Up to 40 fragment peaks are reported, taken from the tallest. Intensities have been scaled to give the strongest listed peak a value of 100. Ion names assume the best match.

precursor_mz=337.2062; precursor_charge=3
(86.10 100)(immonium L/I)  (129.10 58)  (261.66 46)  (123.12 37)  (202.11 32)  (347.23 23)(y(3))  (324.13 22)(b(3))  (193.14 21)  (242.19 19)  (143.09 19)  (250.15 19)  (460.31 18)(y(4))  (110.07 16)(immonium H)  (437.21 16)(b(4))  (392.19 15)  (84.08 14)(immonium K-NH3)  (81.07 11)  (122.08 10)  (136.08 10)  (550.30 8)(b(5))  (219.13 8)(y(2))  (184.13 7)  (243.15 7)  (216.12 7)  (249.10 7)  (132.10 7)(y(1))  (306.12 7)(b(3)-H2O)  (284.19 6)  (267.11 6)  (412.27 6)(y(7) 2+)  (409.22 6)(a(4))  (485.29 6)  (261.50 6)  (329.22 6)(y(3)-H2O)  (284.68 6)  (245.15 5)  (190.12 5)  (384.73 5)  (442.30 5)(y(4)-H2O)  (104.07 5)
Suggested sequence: GEHLLLKSL, 0.99
Monoisotopic mass: 1008.5968 Da
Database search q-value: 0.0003
Organism: Homo sapiens

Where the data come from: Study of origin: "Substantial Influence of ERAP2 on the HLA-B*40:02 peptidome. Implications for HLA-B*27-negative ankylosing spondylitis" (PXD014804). Species of origin: Homo sapiens. No digest: the peptides were measured without adding a protease. Spectra were acquired by HCD fragmentation; the instrument was Q Exactive.